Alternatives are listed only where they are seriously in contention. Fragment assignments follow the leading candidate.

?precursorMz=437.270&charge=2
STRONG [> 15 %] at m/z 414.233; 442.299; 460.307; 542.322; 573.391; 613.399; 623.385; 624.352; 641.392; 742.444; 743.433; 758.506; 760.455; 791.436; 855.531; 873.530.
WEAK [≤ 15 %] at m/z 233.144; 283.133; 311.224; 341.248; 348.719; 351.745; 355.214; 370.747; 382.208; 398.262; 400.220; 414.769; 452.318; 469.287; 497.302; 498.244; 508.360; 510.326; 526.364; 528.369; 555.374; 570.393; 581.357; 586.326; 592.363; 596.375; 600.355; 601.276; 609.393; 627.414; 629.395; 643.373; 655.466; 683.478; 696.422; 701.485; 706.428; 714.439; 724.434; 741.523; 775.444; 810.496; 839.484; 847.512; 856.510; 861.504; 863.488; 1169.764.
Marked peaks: y2 at 233.14 | b3-18 at 283.13 | internal LKV at 341.25 | y7-18(2+) at 370.75 | b4 at 414.23 | y4-18 at 442.30 | y4 at 460.31 | b5 at 542.32 | y5-18 at 555.37 | y5 at 573.39 | a6 at 613.40 | b6-18 at 623.39 | b6 at 641.39 | y6-18 at 683.48 | y6 at 701.49 | a7 at 714.44 | b7-18 at 724.43 | b7 at 742.44 | y7 at 758.51 | precursor at 873.53
Sequences that fit:
1) DGKLKVTL (prob. 99%)
PTMs: none
Formula: C39H72N10O12
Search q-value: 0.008
Source protein: Thimet oligopeptidase (THOP1, P52888)
Residues the ladder does not order: none

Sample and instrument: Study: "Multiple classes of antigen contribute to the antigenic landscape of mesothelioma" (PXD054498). The sample is from Homo sapiens. Digestion enzyme: none used. Acquired on Bruker Daltonics timsTOF series.